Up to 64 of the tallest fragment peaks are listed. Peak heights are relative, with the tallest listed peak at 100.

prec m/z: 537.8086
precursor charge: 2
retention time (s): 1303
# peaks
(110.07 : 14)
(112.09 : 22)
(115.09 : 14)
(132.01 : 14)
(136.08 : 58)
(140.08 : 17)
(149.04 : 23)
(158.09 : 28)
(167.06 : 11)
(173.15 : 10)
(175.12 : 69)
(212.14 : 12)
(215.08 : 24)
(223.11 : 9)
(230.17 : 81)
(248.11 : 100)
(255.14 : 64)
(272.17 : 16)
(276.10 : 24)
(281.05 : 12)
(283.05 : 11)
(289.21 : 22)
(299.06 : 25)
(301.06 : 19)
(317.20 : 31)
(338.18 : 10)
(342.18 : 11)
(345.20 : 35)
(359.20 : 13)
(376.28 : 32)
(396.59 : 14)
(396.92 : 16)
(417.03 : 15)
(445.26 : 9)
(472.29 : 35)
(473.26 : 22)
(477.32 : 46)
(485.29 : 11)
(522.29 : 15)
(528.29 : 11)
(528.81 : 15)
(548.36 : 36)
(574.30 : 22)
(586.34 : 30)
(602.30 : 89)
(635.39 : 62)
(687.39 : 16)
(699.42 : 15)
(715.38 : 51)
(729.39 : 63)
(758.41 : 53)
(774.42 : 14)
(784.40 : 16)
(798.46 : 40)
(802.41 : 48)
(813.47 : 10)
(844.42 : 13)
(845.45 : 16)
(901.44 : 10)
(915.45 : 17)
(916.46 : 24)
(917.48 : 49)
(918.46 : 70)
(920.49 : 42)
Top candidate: [+229.1629]-QVENISR
ID confidence: 75%
Alternatives: [+229.1629]-DGALELAR at M+1 (5%)
The evidence is split between these peptides.
Explained peaks (top candidate): 112.09 is immonium R-NH3, 158.09 is y1-NH3, 175.12 is y1, 230.17 is whole tag, 359.20 is y6++, 528.81 is precursor-H2O++, 586.34 is b3, 813.47 is b5
Likely also present: [+229.1629]-DQELSPR (2+, m/z 537.29): 272.17 is y2, 472.29 is y4, 473.26 is b2, 602.30 is b3, 715.38 is b4, 729.39 is y6, 802.41 is b5

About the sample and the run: Sample species: Mus musculus. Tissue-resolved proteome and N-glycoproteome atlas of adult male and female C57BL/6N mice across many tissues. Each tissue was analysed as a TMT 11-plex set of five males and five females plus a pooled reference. Proteins were proteolysed with trypsin. MS2 spectra: HCD, acquired on Orbitrap Exploris 240.